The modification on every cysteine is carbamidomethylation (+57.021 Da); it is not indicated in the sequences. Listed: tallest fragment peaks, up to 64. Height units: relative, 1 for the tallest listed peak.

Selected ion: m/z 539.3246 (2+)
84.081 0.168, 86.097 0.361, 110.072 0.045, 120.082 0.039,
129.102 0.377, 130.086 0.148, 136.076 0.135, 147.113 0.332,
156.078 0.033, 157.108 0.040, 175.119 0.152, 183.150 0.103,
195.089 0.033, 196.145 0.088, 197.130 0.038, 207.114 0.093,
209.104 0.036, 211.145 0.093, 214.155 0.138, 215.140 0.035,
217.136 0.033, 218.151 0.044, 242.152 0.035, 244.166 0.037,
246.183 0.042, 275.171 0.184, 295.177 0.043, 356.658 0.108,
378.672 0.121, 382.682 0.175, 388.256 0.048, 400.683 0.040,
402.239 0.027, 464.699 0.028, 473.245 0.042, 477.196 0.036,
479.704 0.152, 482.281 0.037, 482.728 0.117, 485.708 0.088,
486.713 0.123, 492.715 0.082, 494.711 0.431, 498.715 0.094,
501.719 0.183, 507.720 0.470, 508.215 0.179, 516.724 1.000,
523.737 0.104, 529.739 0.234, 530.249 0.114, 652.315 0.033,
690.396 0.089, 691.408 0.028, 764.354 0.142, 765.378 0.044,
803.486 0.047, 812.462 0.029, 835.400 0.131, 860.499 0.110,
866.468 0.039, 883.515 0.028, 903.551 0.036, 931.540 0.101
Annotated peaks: {"y1": 147.11, "y2": 218.15, "y3": 275.17, "y4": 388.26, "y5^2+": 244.17, "b6": 690.40, "b7": 803.49, "b7^2+": 402.24, "b8": 860.50, "b9": 931.54, "y1-18": 129.10, "y1-17": 130.09, "b4-17": 473.25, "internal LGA": 242.15, "imm(K-17)": 84.08, "imm(L/I)": 86.10, "imm(Y)": 136.08}
Ranking:
1. RVYATVLGAK, probability 0.99
Molecular formula: C49H84N14O13 | Calculated mass: 1076.6342 Da | Precursor mass error: +0.4 ppm

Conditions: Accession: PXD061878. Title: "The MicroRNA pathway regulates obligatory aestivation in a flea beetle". Organism(s): Psylliodes chrysocephalus. Recorded for this sample: material: whole body, adult females (pool of 4). The proteins underwent trypsin digestion. Acquisition details: instrument Q Exactive, fragmentation HCD.